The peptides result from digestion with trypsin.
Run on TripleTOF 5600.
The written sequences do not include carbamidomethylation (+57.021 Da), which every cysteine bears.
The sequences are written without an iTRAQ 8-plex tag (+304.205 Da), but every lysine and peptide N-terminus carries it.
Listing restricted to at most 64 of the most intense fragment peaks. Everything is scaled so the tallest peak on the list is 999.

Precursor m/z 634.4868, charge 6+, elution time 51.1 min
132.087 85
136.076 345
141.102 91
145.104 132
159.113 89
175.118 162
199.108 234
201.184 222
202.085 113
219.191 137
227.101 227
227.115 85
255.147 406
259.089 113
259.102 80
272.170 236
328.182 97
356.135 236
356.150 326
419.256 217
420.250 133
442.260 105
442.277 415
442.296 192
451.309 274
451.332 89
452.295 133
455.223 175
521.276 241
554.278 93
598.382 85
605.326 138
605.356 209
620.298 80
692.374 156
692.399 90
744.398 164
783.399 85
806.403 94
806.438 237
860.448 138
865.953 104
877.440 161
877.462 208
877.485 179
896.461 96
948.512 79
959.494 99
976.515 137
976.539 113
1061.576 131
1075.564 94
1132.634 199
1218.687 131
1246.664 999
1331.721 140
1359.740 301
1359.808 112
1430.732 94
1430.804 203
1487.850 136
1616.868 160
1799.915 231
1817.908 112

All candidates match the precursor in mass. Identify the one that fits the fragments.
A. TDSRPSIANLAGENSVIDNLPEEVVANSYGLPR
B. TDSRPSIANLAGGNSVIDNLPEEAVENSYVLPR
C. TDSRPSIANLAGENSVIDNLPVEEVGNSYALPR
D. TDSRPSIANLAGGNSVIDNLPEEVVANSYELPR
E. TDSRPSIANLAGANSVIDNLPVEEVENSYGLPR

The answer is A. Ion matches (b and y): 18 for A, 9 for B, 15 for C, 9 for D and 12 for E.

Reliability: firm
Ion assignments: 136.076 is Y immonium | 175.118 is y1 | 199.108 is int(PE-CO) | 227.101 is int(PE) | 255.147 is y2-NH3 | 272.170 is y2 | 442.277 is y4 | 554.278 is int(PEEVV) | 692.374 is y6 | 744.398 is b12^2 | 806.403 is y7 | 865.953 is b14^2 | 877.462 is y8 | 948.512 is b6 | 959.494 is y9-NH3 | 976.515 is y9 | 1061.576 is b7 | 1132.634 is b8 | 1246.664 is b9 | 1359.740 is b10 | 1430.732 is y13 | 1430.804 is b11 | 1616.868 is b13 | 1799.915 is b15-H2O | 1817.908 is b15